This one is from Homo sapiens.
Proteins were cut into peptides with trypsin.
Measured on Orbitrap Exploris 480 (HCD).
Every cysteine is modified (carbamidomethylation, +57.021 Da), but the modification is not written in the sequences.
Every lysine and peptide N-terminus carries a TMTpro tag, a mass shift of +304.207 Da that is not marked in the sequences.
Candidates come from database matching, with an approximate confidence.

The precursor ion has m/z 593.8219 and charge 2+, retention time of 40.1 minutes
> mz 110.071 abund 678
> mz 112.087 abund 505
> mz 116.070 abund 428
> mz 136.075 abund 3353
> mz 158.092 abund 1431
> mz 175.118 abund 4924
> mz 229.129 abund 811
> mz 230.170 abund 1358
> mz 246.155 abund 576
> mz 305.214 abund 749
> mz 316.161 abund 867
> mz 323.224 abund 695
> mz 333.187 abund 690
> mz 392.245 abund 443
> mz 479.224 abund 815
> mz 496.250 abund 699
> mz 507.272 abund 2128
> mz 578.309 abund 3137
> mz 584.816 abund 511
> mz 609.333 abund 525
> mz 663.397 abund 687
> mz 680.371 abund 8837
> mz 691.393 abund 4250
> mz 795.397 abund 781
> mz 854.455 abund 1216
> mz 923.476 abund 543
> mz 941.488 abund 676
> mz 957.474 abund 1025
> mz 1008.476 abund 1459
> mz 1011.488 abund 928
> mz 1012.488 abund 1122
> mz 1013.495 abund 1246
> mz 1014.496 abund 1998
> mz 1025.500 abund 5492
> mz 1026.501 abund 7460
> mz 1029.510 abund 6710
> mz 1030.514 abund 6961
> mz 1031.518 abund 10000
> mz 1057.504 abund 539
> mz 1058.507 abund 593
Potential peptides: {"SDAIYSAR": "99%"}
Mods: only the fixed ones
Calculated mass: 1185.6314 Da
Matched intensity: 45%
Bond coverage: 7 of 7
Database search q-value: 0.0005
Protein match: Prolow-density lipoprotein receptor-related protein 1 (LRP1, Q07954)
Residues: 1455-1462
Species: Homo sapiens
Fragment annotation:
> mz 110.071 abund 678 ?
> mz 112.087 abund 505 imm(R-NH3)
> mz 116.070 abund 428 ?
> mz 136.075 abund 3353 imm(Y)
> mz 158.092 abund 1431 y1-NH3
> mz 175.118 abund 4924 y1
> mz 229.129 abund 811 y2-NH3
> mz 230.170 abund 1358 ?
> mz 246.155 abund 576 y2
> mz 305.214 abund 749 intact tag
> mz 316.161 abund 867 y3-NH3
> mz 323.224 abund 695 ?
> mz 333.187 abund 690 y3
> mz 392.245 abund 443 b1
> mz 479.224 abund 815 y4-NH3
> mz 496.250 abund 699 y4
> mz 507.272 abund 2128 b2
> mz 578.309 abund 3137 b3
> mz 584.816 abund 511 precursor-H2O²⁺
> mz 609.333 abund 525 y5
> mz 663.397 abund 687 a4
> mz 680.371 abund 8837 y6
> mz 691.393 abund 4250 b4
> mz 795.397 abund 781 y7
> mz 854.455 abund 1216 b5
> mz 923.476 abund 543 b6-H2O
> mz 941.488 abund 676 b6
> mz 957.474 abund 1025 ?
> mz 1008.476 abund 1459 ?
> mz 1011.488 abund 928 ?
> mz 1012.488 abund 1122 ?
> mz 1013.495 abund 1246 ?
> mz 1014.496 abund 1998 ?
> mz 1025.500 abund 5492 ?
> mz 1026.501 abund 7460 ?
> mz 1029.510 abund 6710 ?
> mz 1030.514 abund 6961 ?
> mz 1031.518 abund 10000 ?
> mz 1057.504 abund 539 ?
> mz 1058.507 abund 593 ?